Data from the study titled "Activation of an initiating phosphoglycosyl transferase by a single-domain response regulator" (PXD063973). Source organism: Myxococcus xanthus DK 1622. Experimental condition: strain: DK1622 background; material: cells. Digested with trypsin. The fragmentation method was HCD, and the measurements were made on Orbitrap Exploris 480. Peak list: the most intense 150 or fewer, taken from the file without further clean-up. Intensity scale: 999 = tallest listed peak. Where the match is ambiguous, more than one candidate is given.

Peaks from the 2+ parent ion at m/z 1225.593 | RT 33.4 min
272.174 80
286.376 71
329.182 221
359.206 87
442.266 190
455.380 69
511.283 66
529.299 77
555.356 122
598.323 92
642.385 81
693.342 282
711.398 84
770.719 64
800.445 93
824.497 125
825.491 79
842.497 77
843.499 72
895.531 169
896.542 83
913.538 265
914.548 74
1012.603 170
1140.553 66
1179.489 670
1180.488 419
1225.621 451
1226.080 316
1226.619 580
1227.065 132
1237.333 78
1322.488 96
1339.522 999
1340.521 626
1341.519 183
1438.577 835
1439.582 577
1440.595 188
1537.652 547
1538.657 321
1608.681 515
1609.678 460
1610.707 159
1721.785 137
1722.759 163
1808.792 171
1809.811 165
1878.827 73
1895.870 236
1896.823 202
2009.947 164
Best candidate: SQLLLSSLAVVC[+57.0215]PNC[+57.0215]DGYNSPR (almost certain, 99%)
Monoisotopic mass: 2449.1730 Da; Intensity explained: 76%; From protein: FHA domain protein (MXAN_3203, Q1D7G9); Residues: 13-34; Protein's organism: Myxococcus xanthus; Observed mass: 2449.171 Da; Residues whose order the peaks leave open: S1-L3, P13-D16, G17-N19, P21-R22
Fragment assignments: 272.174 is y2, 329.182 is b3, 359.206 is y3, 442.266 is b4, 555.356 is b5, 642.385 is b6, 693.342 is y6, 711.398 is b7-H2O, 824.497 is b8-H2O, 842.497 is b8, 843.499 is b8 M+1, 895.531 is b9-H2O, 896.542 is b9-H2O M+1, 913.538 is b9, 914.548 is b9 M+1, 1012.603 is b10, 1179.489 is y10, 1180.488 is y10 M+1, 1322.488 is y11-NH3, 1339.522 is y11, 1340.521 is y11 M+1, 1341.519 is y11 M+2, 1438.577 is y12, 1439.582 is y12 M+1, 1440.595 is y12 M+2, 1537.652 is y13, 1538.657 is y13 M+1, 1608.681 is y14, 1609.678 is y14 M+1, 1721.785 is y15, 1808.792 is y16, 1809.811 is y16 M+1, 1878.827 is y17-NH3, 1895.870 is y17